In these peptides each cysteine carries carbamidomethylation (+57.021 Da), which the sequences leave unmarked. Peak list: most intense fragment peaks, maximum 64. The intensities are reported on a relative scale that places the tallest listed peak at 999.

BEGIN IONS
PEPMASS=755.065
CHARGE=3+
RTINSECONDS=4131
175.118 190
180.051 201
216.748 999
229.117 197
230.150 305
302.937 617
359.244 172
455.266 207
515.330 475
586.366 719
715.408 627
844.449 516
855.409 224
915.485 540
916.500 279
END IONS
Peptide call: TKYLKDLVEEEAEEAGVALR
Probability: 90%
Competing matches: none found
Elemental formula: C99H163N25O35
Theoretical neutral mass: 2262.1743 Da
Matched intensity: 60%
Ion assignments: 175.12 y1, 229.12 int DL, 230.15 b2, 359.24 y3, 515.33 y5, 586.37 y6, 715.41 y7, 844.45 y8, 915.49 y9

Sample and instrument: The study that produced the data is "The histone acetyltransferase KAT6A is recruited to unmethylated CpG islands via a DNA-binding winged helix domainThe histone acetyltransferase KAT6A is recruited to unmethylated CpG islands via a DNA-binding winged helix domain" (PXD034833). Biological source: Homo sapiens. Experimental condition: strain: HEK293; material: cells; extract: FLAG immunoprecipitation. The proteins had been digested by trypsin. Data were collected with HCD fragmentation on Q Exactive HF.